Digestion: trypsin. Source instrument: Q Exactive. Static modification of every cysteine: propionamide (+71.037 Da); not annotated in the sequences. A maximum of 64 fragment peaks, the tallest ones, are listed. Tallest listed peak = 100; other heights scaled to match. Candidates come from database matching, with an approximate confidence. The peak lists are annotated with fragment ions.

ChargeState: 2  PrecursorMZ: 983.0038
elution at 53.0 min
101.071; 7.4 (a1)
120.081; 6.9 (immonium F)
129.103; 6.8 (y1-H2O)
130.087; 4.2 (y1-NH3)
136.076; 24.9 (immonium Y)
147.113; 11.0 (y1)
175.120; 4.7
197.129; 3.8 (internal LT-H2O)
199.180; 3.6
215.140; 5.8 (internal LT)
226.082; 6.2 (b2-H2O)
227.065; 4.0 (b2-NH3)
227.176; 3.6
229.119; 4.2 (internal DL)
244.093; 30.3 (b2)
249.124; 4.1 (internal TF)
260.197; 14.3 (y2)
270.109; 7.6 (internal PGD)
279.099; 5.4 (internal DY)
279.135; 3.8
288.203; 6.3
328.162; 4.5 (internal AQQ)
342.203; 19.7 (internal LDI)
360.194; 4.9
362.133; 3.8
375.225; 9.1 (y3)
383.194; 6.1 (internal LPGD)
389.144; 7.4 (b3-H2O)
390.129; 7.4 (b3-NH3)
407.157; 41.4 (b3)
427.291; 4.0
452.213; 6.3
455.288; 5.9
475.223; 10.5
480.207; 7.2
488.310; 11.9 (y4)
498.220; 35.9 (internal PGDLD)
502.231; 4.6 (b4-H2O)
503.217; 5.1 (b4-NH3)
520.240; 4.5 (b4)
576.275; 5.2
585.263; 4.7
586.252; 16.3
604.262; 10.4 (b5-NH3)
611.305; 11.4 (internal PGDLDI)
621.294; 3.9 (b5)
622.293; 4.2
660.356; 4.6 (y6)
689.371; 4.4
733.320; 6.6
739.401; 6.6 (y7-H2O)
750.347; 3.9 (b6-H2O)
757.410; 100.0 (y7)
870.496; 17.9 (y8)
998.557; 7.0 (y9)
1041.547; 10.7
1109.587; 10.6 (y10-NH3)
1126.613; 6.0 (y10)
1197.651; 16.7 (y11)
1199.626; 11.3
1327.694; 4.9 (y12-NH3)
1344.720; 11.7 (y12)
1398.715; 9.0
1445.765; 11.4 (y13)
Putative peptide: QDYLTFAQQLPGDLDIK (99%)
Mods: none
Elemental formula: C89H137N21O29
Monoisotopic mass: 1963.9891 Da
Bonds covered: 14 of 16
Stretches of unproven order: Q1-D2, G12-D13